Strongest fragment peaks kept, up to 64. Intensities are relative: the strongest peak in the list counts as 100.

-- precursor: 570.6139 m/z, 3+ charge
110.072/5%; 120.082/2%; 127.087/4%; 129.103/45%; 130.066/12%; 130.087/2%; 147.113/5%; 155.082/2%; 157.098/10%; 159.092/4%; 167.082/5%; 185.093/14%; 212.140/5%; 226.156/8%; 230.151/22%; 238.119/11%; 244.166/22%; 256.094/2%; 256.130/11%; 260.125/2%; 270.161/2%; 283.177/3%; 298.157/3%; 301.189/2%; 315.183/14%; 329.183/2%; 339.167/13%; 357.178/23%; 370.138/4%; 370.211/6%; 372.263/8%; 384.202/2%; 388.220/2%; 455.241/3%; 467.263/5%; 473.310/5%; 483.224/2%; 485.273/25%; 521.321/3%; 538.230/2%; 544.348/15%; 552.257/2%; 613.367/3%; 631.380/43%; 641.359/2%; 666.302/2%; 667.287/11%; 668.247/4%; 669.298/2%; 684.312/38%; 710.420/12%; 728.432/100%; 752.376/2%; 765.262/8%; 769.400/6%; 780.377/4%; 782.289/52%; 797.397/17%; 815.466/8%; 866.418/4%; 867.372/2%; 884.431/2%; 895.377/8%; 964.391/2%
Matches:
  KWS(ph)ADNLSPSATKPK - secure, 99%
Chemical formula: C72H117N20O26P; Monoisotopic mass: 1708.8186 Da; Share of listed intensity explained: 85%; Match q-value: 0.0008; Protein match: Uncharacterized protein (A0A913WV04); Residues: 119-133; Order not shown by the fragments: K1-W2, S3-D5
Identified fragments:
110.072/5% [unassigned]; 120.082/2% [unassigned]; 127.087/4% [unassigned]; 129.103/45% [y1-H2O]; 130.066/12% [unassigned]; 130.087/2% [y1-NH3]; 147.113/5% [y1]; 155.082/2% [unassigned]; 157.098/10% [int(SP-CO)]; 159.092/4% [Imm-W]; 167.082/5% [int(SP-H2O)]; 185.093/14% [int(SP)]; 212.140/5% [int(TK-H2O)]; 226.156/8% [y2-H2O]; 230.151/22% [int(TK)]; 238.119/11% [int(PSA-H2O)]; 244.166/22% [y2]; 256.094/2% [unassigned]; 256.130/11% [int(PSA)]; 260.125/2% [int(SAT)]; 270.161/2% [unassigned]; 283.177/3% [int(ATK-H2O)]; 298.157/3% [b2-NH3]; 301.189/2% [int(ATK)]; 315.183/14% [b2]; 329.183/2% [unassigned]; 339.167/13% [unassigned]; 357.178/23% [int(PSAT)]; 370.138/4% [unassigned]; 370.211/6% [unassigned]; 372.263/8% [y3]; 384.202/2% [b3-H3PO4]; 388.220/2% [int(SATK)]; 455.241/3% [b4-H3PO4]; 467.263/5% [unassigned]; 473.310/5% [y4]; 483.224/2% [unassigned]; 485.273/25% [int(PSATK)]; 521.321/3% [unassigned]; 538.230/2% [unassigned]; 544.348/15% [y5]; 552.257/2% [unassigned]; 613.367/3% [y6-H2O]; 631.380/43% [y6]; 641.359/2% [unassigned]; 666.302/2% [unassigned]; 667.287/11% [unassigned]; 668.247/4% [b5]; 669.298/2% [unassigned]; 684.312/38% [b6-H3PO4]; 710.420/12% [y7-H2O]; 728.432/100% [y7]; 752.376/2% [unassigned]; 765.262/8% [b6-NH3]; 769.400/6% [unassigned]; 780.377/4% [unassigned]; 782.289/52% [b6]; 797.397/17% [b7-H3PO4]; 815.466/8% [y8]; 866.418/4% [unassigned]; 867.372/2% [unassigned]; 884.431/2% [b8-H3PO4]; 895.377/8% [b7]; 964.391/2% [b8-H2O]

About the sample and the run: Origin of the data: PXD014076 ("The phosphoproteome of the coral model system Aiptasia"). Sample origin: Exaiptasia diaphana. Protein cleavage by trypsin. Note that fragments of known charge are reported as if singly charged.